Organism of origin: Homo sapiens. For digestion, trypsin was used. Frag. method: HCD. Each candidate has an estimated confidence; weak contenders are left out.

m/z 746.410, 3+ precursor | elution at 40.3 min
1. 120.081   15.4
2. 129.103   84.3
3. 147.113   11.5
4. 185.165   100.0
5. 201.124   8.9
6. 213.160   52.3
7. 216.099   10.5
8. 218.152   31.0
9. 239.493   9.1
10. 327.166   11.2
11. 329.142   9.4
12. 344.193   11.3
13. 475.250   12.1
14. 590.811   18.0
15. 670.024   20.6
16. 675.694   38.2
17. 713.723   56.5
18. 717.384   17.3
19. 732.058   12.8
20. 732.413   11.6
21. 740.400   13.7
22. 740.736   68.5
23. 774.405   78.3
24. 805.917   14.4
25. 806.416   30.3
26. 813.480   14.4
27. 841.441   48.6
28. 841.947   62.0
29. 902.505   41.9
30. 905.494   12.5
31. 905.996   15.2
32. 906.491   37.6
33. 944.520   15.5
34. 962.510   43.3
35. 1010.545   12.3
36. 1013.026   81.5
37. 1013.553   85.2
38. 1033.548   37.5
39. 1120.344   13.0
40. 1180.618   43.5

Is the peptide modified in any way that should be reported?
No, none.

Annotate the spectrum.
y1 at 147.113 | y2 at 218.152 | y4 at 475.250 | y6 at 717.384 | y7 at 774.405 | y8 at 902.505 | y9 at 1033.548 | y10 at 1180.618 | y10++ at 590.811 | y14++ at 805.917 | y15++ at 841.441 | y16++ at 905.494 | y17++ at 962.510 | y18++ at 1013.026 | y18+++ at 675.694 | b2 at 213.160 | b8 at 813.480 | b9 at 944.520 | b13++ at 732.413 | b18++ at 1010.545 | y1-H2O at 129.103 | y2-NH3 at 201.124 | a2 at 185.165 | precursor-H2O+++ at 740.400 | precursor-NH3+++ at 740.736 | int. TN at 216.099 | int. TNK at 344.193 | immonium F at 120.081 | y15++ M+1 at 841.947 | y16++ M+1 at 905.996

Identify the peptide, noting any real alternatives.
VLTNKASVMLFMKGNKQEAK
Confidence in the match: 0.99
Other possibilities: none